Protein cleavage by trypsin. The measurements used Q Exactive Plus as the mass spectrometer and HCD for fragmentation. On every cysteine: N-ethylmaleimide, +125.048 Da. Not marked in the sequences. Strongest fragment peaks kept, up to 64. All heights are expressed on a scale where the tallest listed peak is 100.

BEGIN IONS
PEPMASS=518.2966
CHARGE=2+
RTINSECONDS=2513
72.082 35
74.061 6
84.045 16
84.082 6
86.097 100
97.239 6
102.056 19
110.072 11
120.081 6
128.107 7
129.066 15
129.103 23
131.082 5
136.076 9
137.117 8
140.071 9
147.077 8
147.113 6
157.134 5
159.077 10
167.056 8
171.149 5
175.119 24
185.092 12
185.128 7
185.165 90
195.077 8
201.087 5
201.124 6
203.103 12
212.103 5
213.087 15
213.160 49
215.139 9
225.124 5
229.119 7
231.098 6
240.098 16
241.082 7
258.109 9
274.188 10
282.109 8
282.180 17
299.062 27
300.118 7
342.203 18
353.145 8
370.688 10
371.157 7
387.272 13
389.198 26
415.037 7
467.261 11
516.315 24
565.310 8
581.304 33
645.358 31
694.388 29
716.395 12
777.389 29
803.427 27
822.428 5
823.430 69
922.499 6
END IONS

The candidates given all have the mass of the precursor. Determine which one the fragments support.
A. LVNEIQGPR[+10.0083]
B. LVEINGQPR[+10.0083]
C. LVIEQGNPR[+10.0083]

Select B (LVEINGQPR[+10.0083]). Matched b and y ions per candidate: 6 for A, 9 for B and 6 for C.

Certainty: near certain
Peaks accounted for: immonium V 72.082; immonium E-H2O 84.045; immonium L/I 86.097; immonium E 102.056; y1 185.128; a2 185.165; internal VE-CO 201.124; b2 213.160; internal VE 229.119; y2 282.180; b3 342.203; y4 467.261; y5 581.304; y6 694.388; y7 823.430; y8 922.499